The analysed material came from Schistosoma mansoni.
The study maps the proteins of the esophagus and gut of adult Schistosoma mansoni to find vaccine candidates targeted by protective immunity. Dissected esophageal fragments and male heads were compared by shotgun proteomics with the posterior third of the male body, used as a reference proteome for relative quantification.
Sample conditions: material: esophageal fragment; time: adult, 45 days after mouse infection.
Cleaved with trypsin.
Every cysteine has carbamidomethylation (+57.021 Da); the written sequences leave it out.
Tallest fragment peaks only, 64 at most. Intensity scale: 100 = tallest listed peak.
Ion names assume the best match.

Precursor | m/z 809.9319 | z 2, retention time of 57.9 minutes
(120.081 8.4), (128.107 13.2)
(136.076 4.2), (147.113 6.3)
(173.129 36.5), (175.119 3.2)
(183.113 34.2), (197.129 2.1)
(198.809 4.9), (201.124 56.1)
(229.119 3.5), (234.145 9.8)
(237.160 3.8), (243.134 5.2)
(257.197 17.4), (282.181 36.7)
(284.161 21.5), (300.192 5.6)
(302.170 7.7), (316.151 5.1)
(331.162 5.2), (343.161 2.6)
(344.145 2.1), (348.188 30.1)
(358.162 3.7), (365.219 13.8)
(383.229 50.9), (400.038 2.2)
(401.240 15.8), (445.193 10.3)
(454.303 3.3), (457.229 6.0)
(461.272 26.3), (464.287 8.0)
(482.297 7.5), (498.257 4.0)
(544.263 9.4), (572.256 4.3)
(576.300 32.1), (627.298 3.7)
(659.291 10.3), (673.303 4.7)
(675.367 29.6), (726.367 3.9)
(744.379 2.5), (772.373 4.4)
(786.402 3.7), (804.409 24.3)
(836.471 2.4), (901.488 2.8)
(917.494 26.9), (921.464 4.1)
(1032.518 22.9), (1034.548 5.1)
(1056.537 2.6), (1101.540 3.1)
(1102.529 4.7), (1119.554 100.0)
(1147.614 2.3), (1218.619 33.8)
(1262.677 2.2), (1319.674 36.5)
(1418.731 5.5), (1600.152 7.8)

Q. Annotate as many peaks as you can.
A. 147.11 = y1, 173.13 = a2, 183.11 = b2-H2O, 201.12 = b2, 229.12 = int(DL), 234.15 = y2, 243.13 = int(LE), 282.18 = b3-H2O, 284.16 = int(TVT-H2O), 300.19 = b3, 302.17 = int(TVT), 316.15 = int(SDL), 331.16 = y3-NH3, 343.16 = int(DIN), 344.15 = int(EVD), 348.19 = y3, 358.16 = int(DLE), 383.23 = b4-H2O, 401.24 = b4, 445.19 = int(SDLE), 457.23 = int(DLEV), 461.27 = y4, 482.30 = b5-H2O, 576.30 = y5, 675.37 = y6, 786.40 = y7-H2O, 804.41 = y7, 917.49 = y8, 1032.52 = y9, 1101.54 = y10-H2O, 1102.53 = y10-NH3, 1119.55 = y10, 1218.62 = y11, 1319.67 = y12, 1418.73 = y13

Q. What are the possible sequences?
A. VTVTVSDLEVDINSK
Posterior probability: 99%
Alternative assignments: -

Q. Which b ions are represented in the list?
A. b2, b3 and b4.

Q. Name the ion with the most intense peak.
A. That's y10 at m/z 1119.554, in other words the last 10 residues (SDLEVDINSK), charge 1+.